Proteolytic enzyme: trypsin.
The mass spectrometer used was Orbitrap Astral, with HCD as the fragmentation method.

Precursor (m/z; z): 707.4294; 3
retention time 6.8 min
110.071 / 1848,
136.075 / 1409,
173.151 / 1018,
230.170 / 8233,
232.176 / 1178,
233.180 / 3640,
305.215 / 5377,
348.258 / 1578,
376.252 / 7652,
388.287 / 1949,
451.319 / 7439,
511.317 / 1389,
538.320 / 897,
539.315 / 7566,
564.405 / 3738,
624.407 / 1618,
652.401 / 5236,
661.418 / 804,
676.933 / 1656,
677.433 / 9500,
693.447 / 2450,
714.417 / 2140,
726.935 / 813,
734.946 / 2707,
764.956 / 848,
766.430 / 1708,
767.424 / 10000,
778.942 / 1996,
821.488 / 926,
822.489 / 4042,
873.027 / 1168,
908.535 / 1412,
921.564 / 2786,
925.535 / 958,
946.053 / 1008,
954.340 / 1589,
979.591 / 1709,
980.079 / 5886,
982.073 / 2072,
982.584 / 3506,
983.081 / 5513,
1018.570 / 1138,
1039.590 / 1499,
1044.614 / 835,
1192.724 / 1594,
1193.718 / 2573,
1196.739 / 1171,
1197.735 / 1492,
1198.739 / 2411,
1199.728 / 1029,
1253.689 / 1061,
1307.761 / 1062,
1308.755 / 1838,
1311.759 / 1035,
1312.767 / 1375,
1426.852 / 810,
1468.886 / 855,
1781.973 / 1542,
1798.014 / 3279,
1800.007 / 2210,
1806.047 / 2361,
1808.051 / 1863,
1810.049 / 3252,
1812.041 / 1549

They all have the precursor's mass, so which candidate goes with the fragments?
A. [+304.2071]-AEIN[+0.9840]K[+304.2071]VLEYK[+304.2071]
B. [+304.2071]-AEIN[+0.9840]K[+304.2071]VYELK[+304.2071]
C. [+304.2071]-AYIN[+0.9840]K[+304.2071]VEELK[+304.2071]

C, i.e. [+304.2071]-AYIN[+0.9840]K[+304.2071]VEELK[+304.2071]. Matched b and y ions per candidate: 3 for A, 7 for B and 16 for C.

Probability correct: 99%
Peak annotations: 136.075 imm. Y, 305.215 cleaved tag, 348.258 a1, 376.252 b1, 451.319 y1, 511.317 a2, 539.315 b2, 564.405 y2, 624.407 a3, 652.401 b3, 661.418 IN[+0.9840]K[+304.2071] internal, 677.433 y6²⁺, 693.447 y3, 714.417 b7²⁺, 734.946 y7²⁺, 767.424 b4, 778.942 b8²⁺, 822.489 y4, 873.027 y9²⁺, 921.564 y5, 1199.728 b5, 1468.886 y7